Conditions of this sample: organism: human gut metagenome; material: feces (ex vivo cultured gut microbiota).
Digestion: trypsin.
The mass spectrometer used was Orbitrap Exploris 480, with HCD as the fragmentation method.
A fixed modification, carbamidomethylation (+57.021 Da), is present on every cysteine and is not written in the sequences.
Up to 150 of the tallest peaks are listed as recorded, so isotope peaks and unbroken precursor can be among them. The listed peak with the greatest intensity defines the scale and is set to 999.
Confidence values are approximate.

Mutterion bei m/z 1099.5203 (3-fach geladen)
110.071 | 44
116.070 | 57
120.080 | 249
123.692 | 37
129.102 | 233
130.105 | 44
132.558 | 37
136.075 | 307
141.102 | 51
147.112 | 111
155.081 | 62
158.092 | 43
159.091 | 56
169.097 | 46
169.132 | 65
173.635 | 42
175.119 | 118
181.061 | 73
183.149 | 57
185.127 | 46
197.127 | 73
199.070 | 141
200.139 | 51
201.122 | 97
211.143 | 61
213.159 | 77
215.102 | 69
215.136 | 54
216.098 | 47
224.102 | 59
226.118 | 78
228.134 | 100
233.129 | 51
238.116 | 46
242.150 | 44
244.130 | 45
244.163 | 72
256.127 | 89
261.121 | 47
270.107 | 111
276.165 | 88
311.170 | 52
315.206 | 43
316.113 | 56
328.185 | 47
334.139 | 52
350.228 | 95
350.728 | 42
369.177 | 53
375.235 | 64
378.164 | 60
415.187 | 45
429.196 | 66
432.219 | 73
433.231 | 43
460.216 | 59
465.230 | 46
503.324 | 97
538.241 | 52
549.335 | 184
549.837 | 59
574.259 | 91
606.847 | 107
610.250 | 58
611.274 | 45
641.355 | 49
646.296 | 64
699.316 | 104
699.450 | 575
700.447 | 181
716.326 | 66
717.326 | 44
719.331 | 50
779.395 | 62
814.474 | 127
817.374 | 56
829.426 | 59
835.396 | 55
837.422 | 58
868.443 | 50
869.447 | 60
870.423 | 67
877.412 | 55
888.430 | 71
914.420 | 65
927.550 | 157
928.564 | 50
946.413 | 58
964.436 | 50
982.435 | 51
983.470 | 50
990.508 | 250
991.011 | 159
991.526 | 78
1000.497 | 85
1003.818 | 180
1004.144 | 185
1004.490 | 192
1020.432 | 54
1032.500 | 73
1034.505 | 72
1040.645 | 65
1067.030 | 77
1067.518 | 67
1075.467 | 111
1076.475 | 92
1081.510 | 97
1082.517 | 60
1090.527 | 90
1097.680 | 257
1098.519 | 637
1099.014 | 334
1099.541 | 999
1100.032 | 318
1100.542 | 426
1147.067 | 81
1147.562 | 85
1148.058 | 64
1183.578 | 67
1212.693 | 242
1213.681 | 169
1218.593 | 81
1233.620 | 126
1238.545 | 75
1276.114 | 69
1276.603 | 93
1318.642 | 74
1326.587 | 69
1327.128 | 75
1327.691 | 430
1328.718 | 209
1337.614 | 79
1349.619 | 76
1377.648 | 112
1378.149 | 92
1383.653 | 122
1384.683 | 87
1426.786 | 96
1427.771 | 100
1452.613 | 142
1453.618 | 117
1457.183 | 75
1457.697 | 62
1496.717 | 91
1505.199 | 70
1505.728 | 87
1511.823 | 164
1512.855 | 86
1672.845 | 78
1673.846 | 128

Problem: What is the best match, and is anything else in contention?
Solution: ESAPGTGFNAATEEYVDMVDN[Deamidated]GILDPVKVTR
ID confidence: confident
Could also be: -

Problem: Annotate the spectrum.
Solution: 120.080 = Imm-F; 136.075 = Imm-Y; 158.092 = y1-NH3; 175.119 = y1; 199.070 = b2-H2O; 216.098 = int(GTG); 226.118 = int(APG); 238.116 = int(SAP-H2O); 244.130 = int(AAT); 256.127 = int(SAP); 270.107 = b3-H2O; 276.165 = y2; 350.228 = y6 2+; 350.728 = y6 2+ M+1; 375.235 = y3; 378.164 = int(YVD); 460.216 = int(PGTGF); 503.324 = y4; 549.335 = y10 2+; 549.837 = y10 2+ M+1; 574.259 = int(PGTGFN); 606.847 = y11 2+; 699.450 = y6; 700.447 = y6 M+1; 814.474 = y7; 927.550 = y8; 1003.818 = y28 3+; 1004.144 = y28 3+ M+1; 1032.500 = y18 2+; 1040.645 = y9; 1097.680 = y10; 1212.693 = y11; 1218.593 = y22 2+; 1377.648 = y25 2+; 1378.149 = y25 2+ M+1; 1426.786 = y13; 1496.717 = y28-NH3 2+; 1505.199 = y28 2+; 1672.845 = y15; 1673.846 = y15 M+1